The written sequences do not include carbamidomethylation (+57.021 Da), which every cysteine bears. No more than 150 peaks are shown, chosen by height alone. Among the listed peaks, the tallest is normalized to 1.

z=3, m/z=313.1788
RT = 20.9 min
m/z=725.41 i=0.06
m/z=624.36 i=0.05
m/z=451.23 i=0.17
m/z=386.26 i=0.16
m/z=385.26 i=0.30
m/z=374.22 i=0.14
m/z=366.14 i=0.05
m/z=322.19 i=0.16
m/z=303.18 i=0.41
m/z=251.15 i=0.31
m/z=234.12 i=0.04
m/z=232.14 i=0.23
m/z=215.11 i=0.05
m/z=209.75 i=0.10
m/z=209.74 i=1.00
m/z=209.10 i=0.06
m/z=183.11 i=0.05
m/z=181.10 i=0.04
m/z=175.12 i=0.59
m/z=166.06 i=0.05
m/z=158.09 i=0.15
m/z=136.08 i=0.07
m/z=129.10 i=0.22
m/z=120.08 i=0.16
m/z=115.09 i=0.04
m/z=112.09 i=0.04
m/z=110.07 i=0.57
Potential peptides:
- IHAELAAGR (0.99)
PTMs: none
Chemical formula: C40H68N14O12
Calculated monoisotopic mass: 936.5141 Da
Precursor error: +0.5 ppm
Intensity explained: 54%
Backbone bonds with an ion: 7 of 8
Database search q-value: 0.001
Residues the ladder does not order: I1-H2
Explained peaks: 110.07 immonium H, 112.09 immonium R-NH3, 158.09 y1-NH3, 175.12 y1, 209.10 internal HA, 215.11 y2-NH3, 232.14 y2, 251.15 b2, 303.18 y3, 322.19 b3, 374.22 y4, 451.23 b4

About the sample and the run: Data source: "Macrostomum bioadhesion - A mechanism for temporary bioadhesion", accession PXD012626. Taxonomy: Macrostomum lignano. Proteolysis was carried out with trypsin. Fragmentation was carried out by HCD, with Q Exactive as the instrument.